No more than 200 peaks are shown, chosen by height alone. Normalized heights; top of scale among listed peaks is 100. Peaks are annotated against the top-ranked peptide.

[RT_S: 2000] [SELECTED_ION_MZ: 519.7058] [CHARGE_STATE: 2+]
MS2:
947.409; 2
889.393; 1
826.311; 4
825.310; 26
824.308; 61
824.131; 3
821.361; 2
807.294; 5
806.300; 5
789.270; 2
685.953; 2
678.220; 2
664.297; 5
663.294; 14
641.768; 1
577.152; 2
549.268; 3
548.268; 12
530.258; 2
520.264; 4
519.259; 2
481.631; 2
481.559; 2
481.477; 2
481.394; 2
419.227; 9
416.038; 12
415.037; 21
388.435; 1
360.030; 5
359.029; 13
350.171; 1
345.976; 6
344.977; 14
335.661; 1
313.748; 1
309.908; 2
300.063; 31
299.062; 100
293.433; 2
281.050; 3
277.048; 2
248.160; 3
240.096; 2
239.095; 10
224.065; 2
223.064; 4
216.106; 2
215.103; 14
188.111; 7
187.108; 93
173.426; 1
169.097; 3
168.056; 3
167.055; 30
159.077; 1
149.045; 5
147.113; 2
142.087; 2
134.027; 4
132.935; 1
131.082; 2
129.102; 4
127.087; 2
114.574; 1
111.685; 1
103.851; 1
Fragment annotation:
* 147.11 = y1+
* 248.16 = y2+
* 419.23 = y4+
* 548.27 = y5+
* 663.29 = y6+
* 824.31 = y7+
* 215.10 = b2+
* 129.10 = y1-H2O+
* 530.26 = y5-H2O+
* 806.30 = y7-H2O+
* 187.11 = a2+
* 277.05 = internal-C[Carboxymethyl]D
* 188.11 = a2+ M+1
* 216.11 = b2+ M+1
* 549.27 = y5+ M+1
* 664.30 = y6+ M+1
* 825.31 = y7+ M+1
* 826.31 = y7+ M+2
Top hit: DVC[Carboxymethyl]DEGNTK 99%
PTMs: carboxymethylation on C3 | Formula: C39H63N11O20S | Mass error: -0.1 ppm | Intensity explained: 45% | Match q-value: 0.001 | Protein: Vitamin D-binding protein (GC, Q3MHN5) | Location: 332-340 | Neutral mass: 1037.397 Da

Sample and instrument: Biological source: Mus musculus. Enzymatic digestion was performed using trypsin. The instrument was Orbitrap Fusion.